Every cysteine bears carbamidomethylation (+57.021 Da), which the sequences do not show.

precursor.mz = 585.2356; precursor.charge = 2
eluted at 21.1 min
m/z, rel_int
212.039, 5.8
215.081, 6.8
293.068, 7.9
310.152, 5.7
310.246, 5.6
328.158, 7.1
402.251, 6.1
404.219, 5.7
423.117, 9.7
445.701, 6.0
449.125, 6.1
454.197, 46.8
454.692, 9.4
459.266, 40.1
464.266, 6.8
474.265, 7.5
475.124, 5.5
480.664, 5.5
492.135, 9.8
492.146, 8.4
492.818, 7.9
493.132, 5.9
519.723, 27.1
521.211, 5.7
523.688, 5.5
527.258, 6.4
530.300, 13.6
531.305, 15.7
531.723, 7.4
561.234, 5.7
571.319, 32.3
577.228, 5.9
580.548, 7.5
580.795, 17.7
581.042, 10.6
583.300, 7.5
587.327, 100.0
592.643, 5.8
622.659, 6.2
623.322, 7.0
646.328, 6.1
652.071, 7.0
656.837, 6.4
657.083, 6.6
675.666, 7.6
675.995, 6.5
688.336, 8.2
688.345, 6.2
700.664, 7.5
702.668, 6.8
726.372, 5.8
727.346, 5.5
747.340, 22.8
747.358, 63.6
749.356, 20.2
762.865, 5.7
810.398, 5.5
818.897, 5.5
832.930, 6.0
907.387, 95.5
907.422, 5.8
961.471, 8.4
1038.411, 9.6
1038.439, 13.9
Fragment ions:
m/z 402.251: y4+
m/z 459.266: y5+
m/z 530.300: y6+
m/z 587.327: y7+
m/z 747.358: y8+
m/z 907.387: y9+
m/z 454.197: y9++
m/z 1038.439: y10+
m/z 519.723: y10++
m/z 423.117: b3+
m/z 449.125: internal CCGA
Proposed sequence: MMCCGAGGAVR (confidence 99%)
Modified residues: only the fixed ones
Elemental formula: C43H76N16O14S4
Mass error: -3.7 ppm
Bond coverage: 7 of 10
Protein match: H(2):CoB-CoM heterodisulfide,ferredoxin reductase subunit B (NEF87_002031, A0ABY6HQG5)
Taxon: Candidatus Lokiarchaeum
Precursor neutral mass: 1168.457 Da
Residues the ladder does not order: G8-R11

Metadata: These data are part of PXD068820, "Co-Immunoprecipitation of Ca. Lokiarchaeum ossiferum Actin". The biological material was derived from Candidatus Lokiarchaeum ossiferum. The sample: material: formaldehyde-crosslinked cell lysate; treatment: IgG beads (control); extract: immunoprecipitation, on-bead digest. The protease here was trypsin. For these measurements the instrument was timsTOF HT.